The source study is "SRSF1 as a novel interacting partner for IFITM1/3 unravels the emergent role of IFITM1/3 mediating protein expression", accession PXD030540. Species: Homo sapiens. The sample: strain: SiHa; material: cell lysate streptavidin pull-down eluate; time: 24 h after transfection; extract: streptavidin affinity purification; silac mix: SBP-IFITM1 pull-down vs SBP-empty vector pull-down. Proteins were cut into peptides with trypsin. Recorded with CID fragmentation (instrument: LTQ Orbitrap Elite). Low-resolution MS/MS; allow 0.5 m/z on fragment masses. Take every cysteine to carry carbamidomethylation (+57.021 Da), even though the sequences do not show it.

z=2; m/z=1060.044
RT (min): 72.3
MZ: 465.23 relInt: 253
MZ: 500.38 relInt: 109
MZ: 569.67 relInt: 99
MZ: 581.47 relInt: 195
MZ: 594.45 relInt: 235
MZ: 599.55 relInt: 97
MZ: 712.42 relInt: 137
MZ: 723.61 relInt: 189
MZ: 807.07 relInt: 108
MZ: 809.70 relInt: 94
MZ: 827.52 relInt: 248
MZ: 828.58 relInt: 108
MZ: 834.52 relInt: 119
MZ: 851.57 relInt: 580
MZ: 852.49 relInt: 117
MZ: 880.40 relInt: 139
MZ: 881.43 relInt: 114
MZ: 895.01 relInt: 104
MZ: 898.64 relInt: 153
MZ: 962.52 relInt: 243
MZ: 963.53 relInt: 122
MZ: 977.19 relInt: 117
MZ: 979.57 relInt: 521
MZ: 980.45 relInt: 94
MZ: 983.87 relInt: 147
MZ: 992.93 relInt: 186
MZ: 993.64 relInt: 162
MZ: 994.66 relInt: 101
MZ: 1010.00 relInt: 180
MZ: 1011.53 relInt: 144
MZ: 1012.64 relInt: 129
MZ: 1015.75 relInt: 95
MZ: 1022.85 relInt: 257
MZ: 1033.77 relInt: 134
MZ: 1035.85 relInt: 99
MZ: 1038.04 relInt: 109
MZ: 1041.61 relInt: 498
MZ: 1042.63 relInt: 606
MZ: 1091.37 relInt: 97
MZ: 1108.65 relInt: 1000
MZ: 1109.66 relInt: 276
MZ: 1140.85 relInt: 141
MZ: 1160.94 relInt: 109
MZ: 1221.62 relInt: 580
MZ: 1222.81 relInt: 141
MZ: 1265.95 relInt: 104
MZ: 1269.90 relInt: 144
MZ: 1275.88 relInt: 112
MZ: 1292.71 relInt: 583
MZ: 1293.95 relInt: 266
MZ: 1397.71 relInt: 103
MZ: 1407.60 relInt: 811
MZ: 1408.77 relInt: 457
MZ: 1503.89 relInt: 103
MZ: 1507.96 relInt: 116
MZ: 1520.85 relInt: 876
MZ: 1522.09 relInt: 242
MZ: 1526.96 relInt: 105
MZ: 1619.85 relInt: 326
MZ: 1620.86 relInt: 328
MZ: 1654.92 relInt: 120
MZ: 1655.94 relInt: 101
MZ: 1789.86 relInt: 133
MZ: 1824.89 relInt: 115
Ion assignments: 465.23: y4; 594.45: y5 +E; 851.57: y7 +QE; 979.57: y8 +Q; 1108.65: y9 +E; 1221.62: y10 +L; 1292.71: y11 +A; 1407.60: y12 +D; 1520.85: y13 +L; 1619.85: y14 +V; 1789.86: y16 +GI; 500.38: b5; 712.42: b7 +VL; 827.52: b8 +D; 898.64: b9 +A; 1011.53: b10 +L; 1654.92: b15; 1824.89: b17 +GI; 834.52: y7-NH3; 962.52: y8-NH3; 581.47: b6-H2O; 993.64: b10-H2O; 828.58: b8 isotope; 852.49: y7 isotope; 963.53: y8-NH3 isotope; 980.45: y8 isotope; 994.66: b10-H2O isotope; 1109.66: y9 isotope; 1222.81: y10 isotope; 1408.77: y12 isotope; 1620.86: y14 isotope; 1655.94: b15 isotope
Likeliest peptide: TPMGIVLDALEQQEEGINR(+6)
Confidence: almost certain, 99%
Intensity explained: 65% | Bond coverage: 12 of 18 | Species: Homo sapiens | Observed mass: 2118.073 Da | Residues whose order the peaks leave open: T1-M3, G4-I5, Q13-E14, G16-I17, N18-R19